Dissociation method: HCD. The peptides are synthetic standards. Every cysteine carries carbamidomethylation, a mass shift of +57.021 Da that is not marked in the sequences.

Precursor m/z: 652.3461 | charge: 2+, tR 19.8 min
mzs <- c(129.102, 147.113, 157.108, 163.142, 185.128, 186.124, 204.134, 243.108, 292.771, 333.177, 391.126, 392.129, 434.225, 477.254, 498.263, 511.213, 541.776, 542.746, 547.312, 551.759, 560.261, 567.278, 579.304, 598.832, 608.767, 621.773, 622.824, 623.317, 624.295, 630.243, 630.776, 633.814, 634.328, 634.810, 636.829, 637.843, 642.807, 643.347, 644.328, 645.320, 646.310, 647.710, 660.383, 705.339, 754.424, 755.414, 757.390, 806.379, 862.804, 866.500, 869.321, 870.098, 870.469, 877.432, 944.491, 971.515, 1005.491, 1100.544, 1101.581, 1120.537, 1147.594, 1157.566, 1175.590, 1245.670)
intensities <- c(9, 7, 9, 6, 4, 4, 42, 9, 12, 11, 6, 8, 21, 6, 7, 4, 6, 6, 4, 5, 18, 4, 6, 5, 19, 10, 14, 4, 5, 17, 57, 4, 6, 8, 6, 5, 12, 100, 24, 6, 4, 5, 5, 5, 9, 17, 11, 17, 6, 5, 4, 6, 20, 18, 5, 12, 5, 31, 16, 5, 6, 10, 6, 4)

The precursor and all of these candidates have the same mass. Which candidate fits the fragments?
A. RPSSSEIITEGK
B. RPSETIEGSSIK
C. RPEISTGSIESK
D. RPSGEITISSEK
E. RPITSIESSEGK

A, sequence RPSSSEIITEGK.

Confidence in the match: 0.99
Annotation: y1-H2O at 129.102 | y1 at 147.113 | y2-H2O at 186.124 | y2 at 204.134 | y3 at 333.177 | y4 at 434.225 | b9-H2O 2+ at 477.254 | b10-H2O 2+ at 541.776 | y5 at 547.312 | b11 2+ at 579.304 | parent-H2O 2+ at 643.347 | y6 at 660.383 | b7 at 757.390 | b8 at 870.469 | b9 at 971.515 | b10 at 1100.544 | y11 at 1147.594 | b11 at 1157.566